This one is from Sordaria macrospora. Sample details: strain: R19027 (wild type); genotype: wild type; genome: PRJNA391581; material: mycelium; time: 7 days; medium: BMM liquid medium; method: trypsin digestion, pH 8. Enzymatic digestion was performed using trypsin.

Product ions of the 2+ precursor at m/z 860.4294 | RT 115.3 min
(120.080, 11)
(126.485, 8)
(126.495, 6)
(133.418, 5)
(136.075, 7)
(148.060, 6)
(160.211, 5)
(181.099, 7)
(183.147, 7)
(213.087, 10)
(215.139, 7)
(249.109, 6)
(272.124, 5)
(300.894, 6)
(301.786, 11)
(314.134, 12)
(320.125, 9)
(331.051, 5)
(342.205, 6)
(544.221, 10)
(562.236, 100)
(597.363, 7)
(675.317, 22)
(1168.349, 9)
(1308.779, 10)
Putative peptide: FDGVVELVWLPDTTE, very likely
Modifications: none
Formula: C80H118N16O26
Calculated monoisotopic mass: 1718.8403 Da
Mass error: +2.3 ppm
Matched intensity: 66%
Cleavages seen: 5 of 14
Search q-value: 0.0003
Organism: Sordaria macrospora
Residues whose order the peaks leave open: F1-G3, V4-W9, P11-T13
Annotated peaks:
mz,ion
120.080,Imm-F
148.060,y(1)
213.087,int PD
249.109,y(2)
272.124,int DGV
314.134,int PDT
320.125,b(3)
342.205,int VEL
544.221,y(5)-H2O
562.236,y(5)
675.317,y(6)